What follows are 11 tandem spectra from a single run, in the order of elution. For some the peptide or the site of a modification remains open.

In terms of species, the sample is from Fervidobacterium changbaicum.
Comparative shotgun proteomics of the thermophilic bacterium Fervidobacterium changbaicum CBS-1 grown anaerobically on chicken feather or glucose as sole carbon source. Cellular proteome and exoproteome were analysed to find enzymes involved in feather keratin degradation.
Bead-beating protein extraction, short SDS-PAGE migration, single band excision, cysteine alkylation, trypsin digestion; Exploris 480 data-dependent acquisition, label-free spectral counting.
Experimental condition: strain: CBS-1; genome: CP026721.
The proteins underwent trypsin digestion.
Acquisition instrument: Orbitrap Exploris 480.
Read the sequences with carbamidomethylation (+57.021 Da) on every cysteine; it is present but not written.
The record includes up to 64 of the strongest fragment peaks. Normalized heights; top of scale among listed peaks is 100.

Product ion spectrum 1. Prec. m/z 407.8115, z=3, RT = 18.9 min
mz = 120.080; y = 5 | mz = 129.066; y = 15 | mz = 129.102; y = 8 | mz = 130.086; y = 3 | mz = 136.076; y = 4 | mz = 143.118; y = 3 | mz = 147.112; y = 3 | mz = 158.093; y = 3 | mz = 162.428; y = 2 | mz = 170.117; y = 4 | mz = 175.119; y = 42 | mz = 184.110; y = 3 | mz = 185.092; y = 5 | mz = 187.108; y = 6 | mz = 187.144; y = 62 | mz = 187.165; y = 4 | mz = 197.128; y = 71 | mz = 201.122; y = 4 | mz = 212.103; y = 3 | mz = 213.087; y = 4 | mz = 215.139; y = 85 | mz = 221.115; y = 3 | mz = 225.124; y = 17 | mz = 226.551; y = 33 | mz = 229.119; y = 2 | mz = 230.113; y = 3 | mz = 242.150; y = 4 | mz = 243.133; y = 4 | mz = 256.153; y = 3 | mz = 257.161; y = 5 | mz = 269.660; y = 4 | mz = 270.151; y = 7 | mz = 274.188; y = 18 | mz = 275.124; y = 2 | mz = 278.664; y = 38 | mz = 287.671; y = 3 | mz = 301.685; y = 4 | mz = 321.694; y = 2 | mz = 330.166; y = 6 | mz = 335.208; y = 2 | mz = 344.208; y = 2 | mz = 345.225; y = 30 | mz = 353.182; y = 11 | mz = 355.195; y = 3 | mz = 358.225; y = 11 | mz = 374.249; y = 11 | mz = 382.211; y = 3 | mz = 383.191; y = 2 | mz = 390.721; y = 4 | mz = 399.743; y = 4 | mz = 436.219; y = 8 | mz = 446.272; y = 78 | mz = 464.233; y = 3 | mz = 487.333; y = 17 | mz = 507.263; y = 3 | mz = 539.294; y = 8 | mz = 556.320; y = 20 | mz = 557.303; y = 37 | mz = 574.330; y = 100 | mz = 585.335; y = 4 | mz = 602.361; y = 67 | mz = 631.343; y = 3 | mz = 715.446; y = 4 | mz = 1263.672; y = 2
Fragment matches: no ion series assigned
Proposed sequence: unknown
Measured neutral mass: 1220.413 Da

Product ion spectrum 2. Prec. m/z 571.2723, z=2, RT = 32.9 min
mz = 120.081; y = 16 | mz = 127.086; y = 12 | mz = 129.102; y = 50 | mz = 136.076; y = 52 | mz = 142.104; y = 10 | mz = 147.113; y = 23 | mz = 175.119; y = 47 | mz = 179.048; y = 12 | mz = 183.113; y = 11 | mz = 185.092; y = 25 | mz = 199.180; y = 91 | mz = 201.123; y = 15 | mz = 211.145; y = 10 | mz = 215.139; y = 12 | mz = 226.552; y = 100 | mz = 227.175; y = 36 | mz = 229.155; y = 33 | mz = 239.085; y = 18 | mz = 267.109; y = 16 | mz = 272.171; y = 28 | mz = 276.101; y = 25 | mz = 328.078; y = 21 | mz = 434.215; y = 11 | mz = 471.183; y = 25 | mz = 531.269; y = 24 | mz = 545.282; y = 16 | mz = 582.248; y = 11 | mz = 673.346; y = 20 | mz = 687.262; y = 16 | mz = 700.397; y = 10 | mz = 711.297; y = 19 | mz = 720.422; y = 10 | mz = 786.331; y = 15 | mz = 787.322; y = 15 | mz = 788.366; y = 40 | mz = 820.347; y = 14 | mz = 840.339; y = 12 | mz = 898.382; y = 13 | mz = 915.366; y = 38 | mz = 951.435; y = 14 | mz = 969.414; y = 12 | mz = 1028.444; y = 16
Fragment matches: 471.183 = y4+ | 687.262 = y6+ | 786.331 = y7+ | 915.366 = y8+ | 1028.444 = y9+ | 227.175 = b2+ | 199.180 = a2+
Proposed sequence: ILEVSEHEEG
Assignment confidence: highly likely
Protein match: Cell division protein ZapB (CBS1_04865, A0ABX5QRS9); Measured neutral mass: 1140.530 Da

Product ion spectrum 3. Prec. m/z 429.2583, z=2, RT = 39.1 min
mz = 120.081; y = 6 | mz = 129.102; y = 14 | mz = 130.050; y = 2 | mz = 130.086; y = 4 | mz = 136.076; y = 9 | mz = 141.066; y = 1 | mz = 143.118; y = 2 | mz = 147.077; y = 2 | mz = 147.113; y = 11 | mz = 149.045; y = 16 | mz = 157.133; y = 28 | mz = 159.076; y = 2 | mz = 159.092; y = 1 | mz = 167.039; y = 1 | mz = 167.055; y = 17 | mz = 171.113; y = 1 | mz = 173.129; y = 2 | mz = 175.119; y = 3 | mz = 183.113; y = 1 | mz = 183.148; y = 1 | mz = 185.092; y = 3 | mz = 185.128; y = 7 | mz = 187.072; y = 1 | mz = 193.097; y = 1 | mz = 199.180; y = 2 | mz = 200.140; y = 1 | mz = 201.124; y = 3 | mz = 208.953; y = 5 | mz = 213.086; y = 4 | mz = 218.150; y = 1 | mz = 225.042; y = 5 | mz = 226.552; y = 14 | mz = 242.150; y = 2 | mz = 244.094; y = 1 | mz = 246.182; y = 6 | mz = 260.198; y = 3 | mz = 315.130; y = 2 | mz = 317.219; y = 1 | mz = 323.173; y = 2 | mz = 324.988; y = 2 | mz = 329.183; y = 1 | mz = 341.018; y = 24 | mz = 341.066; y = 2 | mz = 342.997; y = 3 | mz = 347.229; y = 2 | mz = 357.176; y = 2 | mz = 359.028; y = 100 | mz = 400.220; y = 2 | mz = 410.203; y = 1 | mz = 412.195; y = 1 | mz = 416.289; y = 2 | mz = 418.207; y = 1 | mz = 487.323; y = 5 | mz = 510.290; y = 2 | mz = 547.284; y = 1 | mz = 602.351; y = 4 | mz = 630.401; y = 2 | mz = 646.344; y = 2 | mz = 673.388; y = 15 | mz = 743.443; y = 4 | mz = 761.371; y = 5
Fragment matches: 147.113 = y1+ | 246.182 = y2+ | 416.289 = y4+ | 487.323 = y5+ | 602.351 = y6+ | 673.388 = y7+ | 185.128 = b2+ | 129.102 = y1-H2O+ | 130.086 = y1-NH3+ | 157.133 = a2+ | 242.150 = internal AGL | 244.094 = internal DAG | 315.130 = internal ADAG | 357.176 = internal DAGL
Proposed sequence: ALADAGLVK
Assignment confidence: highly likely
Protein match: Transcriptional repressor (CBS1_00165, A0AAE5XDY4); Measured neutral mass: 856.502 Da

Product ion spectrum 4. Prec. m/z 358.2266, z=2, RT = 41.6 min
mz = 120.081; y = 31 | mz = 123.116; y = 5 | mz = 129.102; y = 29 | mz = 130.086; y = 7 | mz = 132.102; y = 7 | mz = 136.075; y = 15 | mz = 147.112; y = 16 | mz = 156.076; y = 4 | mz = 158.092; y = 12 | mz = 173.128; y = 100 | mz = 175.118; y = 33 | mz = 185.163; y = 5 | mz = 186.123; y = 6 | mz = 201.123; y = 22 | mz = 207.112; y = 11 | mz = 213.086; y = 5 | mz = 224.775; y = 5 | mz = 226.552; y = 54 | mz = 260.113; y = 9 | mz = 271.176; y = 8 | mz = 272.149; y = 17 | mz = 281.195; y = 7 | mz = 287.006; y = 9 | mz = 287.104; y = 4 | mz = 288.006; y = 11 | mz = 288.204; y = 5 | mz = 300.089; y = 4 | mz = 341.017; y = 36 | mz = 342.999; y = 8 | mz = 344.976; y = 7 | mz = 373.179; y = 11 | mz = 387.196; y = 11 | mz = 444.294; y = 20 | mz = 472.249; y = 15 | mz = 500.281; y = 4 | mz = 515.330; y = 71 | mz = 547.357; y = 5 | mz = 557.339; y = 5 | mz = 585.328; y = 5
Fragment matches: 175.118 = y1+ | 288.204 = y2+ | 444.294 = y4+ | 515.330 = y5+ | 201.123 = b2+ | 158.092 = y1-NH3+ | 271.176 = y2-NH3+ | 173.128 = a2+
Proposed sequence: TVAGVLR
Assignment confidence: about even
Measured neutral mass: 714.439 Da

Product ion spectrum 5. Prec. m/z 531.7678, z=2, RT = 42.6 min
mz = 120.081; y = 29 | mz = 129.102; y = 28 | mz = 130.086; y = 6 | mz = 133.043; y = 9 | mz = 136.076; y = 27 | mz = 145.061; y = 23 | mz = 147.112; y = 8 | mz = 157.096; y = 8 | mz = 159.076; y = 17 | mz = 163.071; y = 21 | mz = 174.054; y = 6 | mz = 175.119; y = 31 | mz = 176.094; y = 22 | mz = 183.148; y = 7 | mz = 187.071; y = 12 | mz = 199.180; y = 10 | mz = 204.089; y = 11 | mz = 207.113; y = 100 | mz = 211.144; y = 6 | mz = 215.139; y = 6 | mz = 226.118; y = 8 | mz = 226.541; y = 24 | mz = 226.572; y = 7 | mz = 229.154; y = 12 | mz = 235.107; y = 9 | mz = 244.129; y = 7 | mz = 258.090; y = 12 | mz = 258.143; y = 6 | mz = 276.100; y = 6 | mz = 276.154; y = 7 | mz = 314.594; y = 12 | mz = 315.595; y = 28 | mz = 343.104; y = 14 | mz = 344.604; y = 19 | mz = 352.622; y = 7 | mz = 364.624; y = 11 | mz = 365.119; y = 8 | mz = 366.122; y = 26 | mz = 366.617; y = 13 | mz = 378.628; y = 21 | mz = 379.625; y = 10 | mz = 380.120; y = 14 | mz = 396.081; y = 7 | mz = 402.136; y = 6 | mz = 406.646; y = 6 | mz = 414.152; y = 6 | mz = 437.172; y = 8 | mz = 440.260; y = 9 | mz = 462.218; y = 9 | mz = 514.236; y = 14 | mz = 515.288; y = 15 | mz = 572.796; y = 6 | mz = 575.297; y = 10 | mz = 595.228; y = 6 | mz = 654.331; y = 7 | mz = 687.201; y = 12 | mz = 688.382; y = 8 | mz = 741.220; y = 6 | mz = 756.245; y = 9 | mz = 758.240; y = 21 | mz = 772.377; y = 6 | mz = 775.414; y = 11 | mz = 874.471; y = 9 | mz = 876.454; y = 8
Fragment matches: 147.112 = y1+ | 276.154 = y2+ | 462.218 = y4+ | 575.297 = y5+ | 688.382 = y6+ | 775.414 = y7+ | 876.454 = y8+ | 187.071 = b2+ | 129.102 = y1-H2O+ | 130.086 = y1-NH3+ | 258.143 = y2-H2O+ | 654.331 = b7-H2O+ | 159.076 = a2+
Proposed sequence: DATSIIADEK
Assignment confidence: highly likely
Protein match: Bifunctional NAD(P)H-hydrate repair enzyme (nnrE, A0AAE5XAK4); Measured neutral mass: 1061.521 Da

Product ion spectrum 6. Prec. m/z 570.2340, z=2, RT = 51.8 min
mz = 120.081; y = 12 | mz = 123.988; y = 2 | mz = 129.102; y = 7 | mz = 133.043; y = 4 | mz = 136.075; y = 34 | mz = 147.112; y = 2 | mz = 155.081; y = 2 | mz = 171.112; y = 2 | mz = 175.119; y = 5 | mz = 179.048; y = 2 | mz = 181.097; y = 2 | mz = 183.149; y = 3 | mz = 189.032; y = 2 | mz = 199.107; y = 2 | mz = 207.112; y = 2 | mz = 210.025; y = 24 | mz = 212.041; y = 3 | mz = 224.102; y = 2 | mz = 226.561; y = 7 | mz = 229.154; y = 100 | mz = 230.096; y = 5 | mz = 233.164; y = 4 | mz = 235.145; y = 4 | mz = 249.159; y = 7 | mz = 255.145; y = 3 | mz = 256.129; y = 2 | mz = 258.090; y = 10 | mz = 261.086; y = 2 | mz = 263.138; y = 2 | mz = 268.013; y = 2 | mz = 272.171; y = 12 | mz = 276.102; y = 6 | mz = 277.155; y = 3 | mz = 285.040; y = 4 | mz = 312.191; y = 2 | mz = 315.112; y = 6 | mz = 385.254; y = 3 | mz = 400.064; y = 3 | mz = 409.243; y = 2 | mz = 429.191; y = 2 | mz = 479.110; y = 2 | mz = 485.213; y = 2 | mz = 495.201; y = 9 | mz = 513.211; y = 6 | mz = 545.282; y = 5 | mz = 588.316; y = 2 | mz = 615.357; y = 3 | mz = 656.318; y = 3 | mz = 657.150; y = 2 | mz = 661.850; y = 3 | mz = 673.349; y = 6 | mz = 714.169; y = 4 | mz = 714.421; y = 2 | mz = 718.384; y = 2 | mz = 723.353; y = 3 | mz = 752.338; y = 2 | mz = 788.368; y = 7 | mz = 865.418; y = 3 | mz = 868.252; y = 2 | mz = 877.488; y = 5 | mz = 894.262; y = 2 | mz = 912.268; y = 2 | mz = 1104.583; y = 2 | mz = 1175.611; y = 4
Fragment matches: no ion series assigned
Proposed sequence: none found
Measured neutral mass: 1138.453 Da

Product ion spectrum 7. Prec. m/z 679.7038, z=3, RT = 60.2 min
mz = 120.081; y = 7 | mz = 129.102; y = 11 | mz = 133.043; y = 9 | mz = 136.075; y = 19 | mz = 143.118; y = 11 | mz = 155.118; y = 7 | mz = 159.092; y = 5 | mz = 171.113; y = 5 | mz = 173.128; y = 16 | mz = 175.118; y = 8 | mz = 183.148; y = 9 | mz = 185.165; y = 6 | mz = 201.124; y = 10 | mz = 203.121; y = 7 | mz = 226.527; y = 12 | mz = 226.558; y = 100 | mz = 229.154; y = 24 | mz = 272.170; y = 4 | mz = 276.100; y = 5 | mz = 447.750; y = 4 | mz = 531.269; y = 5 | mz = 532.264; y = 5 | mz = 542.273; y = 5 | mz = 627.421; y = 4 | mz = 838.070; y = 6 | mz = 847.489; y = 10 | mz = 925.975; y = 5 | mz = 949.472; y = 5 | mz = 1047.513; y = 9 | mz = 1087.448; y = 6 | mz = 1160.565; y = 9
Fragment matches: no ion series assigned
Proposed sequence: unassigned
Measured neutral mass: 2036.090 Da

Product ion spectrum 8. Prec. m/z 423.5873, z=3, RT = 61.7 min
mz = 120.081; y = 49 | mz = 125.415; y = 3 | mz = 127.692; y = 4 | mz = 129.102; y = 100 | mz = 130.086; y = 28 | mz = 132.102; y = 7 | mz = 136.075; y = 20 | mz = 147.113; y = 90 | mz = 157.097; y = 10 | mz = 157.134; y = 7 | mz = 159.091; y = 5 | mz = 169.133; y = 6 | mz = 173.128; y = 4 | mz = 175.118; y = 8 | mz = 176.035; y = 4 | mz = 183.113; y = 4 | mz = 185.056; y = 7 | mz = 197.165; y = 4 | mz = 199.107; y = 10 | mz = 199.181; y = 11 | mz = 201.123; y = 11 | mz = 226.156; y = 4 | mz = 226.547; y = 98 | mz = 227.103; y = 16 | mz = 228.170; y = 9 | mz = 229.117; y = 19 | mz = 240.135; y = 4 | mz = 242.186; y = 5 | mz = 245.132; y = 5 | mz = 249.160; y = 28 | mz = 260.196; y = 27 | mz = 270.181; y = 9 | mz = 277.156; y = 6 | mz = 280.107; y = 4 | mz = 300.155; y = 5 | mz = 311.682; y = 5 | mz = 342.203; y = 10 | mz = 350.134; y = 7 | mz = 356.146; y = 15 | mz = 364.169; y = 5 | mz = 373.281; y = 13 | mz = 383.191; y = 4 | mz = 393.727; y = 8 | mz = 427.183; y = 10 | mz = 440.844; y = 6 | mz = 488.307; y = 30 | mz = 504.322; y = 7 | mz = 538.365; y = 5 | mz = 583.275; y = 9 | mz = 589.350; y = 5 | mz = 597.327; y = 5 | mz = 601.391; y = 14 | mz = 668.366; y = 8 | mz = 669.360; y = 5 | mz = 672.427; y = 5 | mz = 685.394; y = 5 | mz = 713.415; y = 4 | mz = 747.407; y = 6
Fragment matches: 147.113 = y1+ | 260.196 = y2+ | 373.281 = y3+ | 488.307 = y4+ | 601.391 = y5+ | 672.427 = y6+ | 242.186 = b2+ | 597.327 = b5+ | 668.366 = b6+ | 129.102 = y1-H2O+ | 130.086 = y1-NH3+ | 300.155 = internal AID | 342.203 = internal IDL | 356.146 = internal PEE | 427.183 = internal PEEA
Proposed sequence: LKPEEAIDLIK
Assignment confidence: almost certain
Protein match: PHP domain-containing protein (CBS1_01260, A0ABX5QPY0); Measured neutral mass: 1267.740 Da

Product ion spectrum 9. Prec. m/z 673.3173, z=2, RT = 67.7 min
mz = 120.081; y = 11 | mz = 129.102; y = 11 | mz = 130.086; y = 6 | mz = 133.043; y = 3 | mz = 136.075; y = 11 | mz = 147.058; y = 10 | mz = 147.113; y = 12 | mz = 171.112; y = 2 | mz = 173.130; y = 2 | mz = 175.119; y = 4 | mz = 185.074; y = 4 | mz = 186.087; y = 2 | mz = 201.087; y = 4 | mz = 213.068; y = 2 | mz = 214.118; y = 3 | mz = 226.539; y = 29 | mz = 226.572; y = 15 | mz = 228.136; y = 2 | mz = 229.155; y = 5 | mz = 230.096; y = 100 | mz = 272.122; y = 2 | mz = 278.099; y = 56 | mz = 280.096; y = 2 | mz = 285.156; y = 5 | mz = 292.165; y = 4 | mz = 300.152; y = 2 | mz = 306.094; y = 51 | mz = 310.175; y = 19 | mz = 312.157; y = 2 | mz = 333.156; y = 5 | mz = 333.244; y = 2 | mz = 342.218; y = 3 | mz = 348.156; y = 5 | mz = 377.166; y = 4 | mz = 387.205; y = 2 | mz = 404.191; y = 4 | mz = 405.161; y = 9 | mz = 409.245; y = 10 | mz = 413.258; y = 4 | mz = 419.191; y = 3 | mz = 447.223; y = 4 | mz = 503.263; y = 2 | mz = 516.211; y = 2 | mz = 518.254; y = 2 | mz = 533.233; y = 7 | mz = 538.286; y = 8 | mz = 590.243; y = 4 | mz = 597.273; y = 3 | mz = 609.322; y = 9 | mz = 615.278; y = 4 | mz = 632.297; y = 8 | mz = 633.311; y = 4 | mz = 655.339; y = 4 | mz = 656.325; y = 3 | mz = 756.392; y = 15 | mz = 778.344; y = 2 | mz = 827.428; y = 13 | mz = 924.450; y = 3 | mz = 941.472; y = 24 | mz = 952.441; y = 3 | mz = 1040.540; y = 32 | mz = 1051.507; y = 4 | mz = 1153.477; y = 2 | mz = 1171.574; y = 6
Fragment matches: no ion series assigned
Proposed sequence: none found
Measured neutral mass: 1344.620 Da

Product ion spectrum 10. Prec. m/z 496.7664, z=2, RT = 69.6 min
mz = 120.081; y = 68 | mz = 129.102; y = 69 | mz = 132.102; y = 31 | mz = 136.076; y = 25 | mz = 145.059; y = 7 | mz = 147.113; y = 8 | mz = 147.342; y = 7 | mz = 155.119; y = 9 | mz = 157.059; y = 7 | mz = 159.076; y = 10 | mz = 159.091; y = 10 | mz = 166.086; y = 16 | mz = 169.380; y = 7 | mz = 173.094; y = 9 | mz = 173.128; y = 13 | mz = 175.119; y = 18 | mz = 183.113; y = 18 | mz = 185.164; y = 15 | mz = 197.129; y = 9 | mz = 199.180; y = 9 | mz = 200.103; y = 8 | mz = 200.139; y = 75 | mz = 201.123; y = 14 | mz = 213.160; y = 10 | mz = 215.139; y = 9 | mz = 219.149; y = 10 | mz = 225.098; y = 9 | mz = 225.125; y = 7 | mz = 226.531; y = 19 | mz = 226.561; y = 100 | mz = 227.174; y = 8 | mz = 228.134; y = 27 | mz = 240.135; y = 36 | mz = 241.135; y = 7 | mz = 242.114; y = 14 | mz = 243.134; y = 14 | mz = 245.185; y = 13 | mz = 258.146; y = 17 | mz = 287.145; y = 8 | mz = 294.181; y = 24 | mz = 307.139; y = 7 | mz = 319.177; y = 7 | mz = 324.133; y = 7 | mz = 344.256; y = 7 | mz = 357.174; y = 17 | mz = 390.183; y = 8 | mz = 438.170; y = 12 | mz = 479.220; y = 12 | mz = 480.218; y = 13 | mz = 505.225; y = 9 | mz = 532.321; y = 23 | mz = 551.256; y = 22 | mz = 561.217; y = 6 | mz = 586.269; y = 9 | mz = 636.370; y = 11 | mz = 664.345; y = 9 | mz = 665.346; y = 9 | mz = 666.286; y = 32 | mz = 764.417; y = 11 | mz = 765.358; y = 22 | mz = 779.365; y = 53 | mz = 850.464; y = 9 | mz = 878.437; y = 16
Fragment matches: no ion series assigned
Proposed sequence: no confident match
Measured neutral mass: 991.518 Da

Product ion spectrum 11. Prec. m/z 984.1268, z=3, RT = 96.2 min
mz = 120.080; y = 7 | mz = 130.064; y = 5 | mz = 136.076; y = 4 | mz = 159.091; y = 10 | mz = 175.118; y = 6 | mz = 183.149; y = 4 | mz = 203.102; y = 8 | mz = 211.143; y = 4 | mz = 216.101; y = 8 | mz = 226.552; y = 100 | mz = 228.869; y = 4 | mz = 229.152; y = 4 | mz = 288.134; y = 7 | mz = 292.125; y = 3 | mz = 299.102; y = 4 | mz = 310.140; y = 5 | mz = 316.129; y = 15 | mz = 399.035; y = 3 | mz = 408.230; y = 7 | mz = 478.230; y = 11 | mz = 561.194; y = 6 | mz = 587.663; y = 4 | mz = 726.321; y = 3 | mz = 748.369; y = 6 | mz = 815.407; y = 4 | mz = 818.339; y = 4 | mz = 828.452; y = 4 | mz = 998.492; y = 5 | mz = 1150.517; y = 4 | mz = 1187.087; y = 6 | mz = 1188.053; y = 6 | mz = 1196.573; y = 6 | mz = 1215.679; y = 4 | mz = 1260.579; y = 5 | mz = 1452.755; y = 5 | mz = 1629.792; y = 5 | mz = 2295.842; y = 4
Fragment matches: no ion series assigned
Proposed sequence: unidentified
Measured neutral mass: 2949.359 Da